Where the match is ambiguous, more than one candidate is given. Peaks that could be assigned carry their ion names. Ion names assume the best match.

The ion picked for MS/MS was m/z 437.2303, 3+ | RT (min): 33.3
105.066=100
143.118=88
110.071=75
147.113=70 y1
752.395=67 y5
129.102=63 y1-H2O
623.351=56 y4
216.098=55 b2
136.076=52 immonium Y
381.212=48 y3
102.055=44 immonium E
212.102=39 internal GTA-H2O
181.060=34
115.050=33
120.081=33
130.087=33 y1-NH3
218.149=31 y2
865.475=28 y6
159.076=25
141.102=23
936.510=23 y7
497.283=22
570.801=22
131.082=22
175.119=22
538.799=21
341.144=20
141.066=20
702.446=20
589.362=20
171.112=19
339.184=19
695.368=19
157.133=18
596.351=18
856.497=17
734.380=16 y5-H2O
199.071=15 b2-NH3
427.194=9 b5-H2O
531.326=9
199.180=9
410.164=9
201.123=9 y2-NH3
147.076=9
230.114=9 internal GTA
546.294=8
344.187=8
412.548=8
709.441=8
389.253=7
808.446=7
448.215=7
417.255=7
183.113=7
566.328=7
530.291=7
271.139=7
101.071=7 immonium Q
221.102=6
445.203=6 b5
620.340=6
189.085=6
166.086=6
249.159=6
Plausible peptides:
  SQGTALEK[GG]YAK	0.99
Modifications: a diglycine remnant of ubiquitin on K8 | Elemental formula: C56H92N16O20 | Monoisotopic mass: 1308.6674 Da | Intensity explained: 44% | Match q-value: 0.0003 | Order not fixed by the main ion series: S1-Q2, G3-T4

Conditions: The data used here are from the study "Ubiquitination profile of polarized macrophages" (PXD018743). The origin of the sample is Mus musculus. The sample: material: macrophages; treatment: interleukin-4; extract: K-ε-GG ubiquitin remnant peptide enrichment. Proteins were proteolysed with trypsin. Instrument = Q Exactive; fragmentation = HCD.